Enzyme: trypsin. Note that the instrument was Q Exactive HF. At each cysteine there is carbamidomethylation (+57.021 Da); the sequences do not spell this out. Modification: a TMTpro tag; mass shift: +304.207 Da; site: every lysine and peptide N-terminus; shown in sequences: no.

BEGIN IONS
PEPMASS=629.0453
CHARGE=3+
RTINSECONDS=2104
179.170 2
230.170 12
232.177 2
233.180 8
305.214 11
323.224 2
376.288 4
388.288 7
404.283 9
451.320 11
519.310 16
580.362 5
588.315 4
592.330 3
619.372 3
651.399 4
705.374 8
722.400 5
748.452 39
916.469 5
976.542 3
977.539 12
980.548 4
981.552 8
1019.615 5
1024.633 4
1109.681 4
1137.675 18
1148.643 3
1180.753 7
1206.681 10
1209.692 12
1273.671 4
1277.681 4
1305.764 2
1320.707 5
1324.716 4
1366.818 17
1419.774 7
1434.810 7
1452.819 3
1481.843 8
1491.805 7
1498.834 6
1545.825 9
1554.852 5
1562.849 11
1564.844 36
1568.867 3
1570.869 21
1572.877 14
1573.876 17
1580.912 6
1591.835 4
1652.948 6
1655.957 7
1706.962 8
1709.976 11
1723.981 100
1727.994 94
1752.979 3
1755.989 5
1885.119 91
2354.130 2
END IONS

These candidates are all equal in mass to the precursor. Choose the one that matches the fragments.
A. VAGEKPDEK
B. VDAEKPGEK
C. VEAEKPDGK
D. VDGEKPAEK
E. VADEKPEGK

(D)
The b and y ions that match come to 6 for A, 8 for B, 4 for C, 13 for D and 4 for E.

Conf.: confident
Assignments: 1885.119 [parent+], 748.452 [y4+], 1137.675 [b5+], 1366.818 [y7+], 519.310 [b2+], 451.320 [y1+], 305.214 [tag ion], 404.283 [b1+], 705.374 [b4+], 1481.843 [y8+], 1434.810 [b8+], 1180.753 [y5+], 580.362 [y2+], 1109.681 [a5+], 651.399 [y3+], 376.288 [a1+], 1305.764 [b7+]